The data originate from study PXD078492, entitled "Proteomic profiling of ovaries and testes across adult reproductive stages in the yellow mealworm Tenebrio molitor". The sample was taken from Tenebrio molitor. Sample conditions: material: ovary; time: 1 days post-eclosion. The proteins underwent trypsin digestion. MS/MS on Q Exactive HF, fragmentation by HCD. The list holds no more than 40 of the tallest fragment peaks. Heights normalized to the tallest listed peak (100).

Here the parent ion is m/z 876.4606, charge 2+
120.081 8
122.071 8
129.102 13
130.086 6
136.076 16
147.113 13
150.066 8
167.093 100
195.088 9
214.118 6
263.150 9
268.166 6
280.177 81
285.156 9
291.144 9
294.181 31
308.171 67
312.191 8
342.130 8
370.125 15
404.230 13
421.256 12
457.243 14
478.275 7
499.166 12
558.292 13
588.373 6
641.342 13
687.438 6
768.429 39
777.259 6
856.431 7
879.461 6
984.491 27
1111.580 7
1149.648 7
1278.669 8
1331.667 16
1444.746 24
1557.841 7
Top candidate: [Carbamidomethyl]-HLLGYSQQPLTYFK - low / H[Carbamidomethyl]LLGYSQQPLTYFK - very low
Observed mass: 1750.907 Da
Explained peaks, taking the likeliest candidate: 120.081 -> immonium F | 129.102 -> y1-H2O | 130.086 -> y1-NH3 | 136.076 -> immonium Y | 147.113 -> y1 | 167.093 -> a1 | 195.088 -> b1 | 280.177 -> a2 | 294.181 -> y2 | 308.171 -> b2 | 312.191 -> int PLT | 421.256 -> b3 | 457.243 -> y3 | 478.275 -> b4 | 558.292 -> y4 | 641.342 -> b5 | 768.429 -> y6 | 856.431 -> b7 | 879.461 -> y7-NH3 | 984.491 -> b8 | 1111.580 -> y9 | 1331.667 -> y11 | 1444.746 -> y12 | 1557.841 -> y13